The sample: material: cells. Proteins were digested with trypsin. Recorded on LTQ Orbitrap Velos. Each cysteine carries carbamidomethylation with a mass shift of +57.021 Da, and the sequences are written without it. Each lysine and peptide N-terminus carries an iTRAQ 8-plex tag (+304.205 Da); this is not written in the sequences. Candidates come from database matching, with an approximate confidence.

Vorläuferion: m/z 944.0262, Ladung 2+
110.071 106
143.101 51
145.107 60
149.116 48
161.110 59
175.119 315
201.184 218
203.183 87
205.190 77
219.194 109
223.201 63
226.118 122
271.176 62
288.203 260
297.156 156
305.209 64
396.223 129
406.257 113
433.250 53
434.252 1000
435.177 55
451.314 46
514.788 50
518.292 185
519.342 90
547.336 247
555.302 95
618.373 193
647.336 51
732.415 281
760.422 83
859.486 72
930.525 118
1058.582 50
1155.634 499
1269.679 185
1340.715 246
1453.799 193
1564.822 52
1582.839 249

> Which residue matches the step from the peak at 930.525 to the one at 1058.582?
The distance between the peaks is 128.057, which fits the residue mass of glutamine (Q), 128.059.

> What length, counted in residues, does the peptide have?
Peptide length = 14 residues.

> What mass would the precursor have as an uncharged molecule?
1886.038 Da, i.e. (m/z − 1.00728) × 2.

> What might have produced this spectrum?
EIANPQAVLETELR, 0.99

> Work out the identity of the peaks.
175.119 y1 | 226.118 internal PQ | 271.176 y2-NH3 | 288.203 y2 | 297.156 internal PQA | 396.223 internal IANP | 406.257 a1 | 434.252 b1 | 518.292 y4 | 519.342 a2 | 547.336 b2 | 618.373 b3 | 647.336 y5 | 732.415 b4 | 760.422 y6 | 859.486 y7 | 930.525 y8 | 1058.582 y9 | 1155.634 y10 | 1269.679 y11 | 1340.715 y12 | 1453.799 y13

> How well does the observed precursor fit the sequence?
The calculated m/z is 944.0281, so the error is -2.0 ppm.

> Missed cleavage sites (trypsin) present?
There are none.

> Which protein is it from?
Ubiquitin fusion degradation protein (sUfd1, B7GA75), residues 235 to 248.

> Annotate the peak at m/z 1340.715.
That peak, m/z 1340.715, is y12: the last 12 residues (ANPQAVLETELR), charge 1+.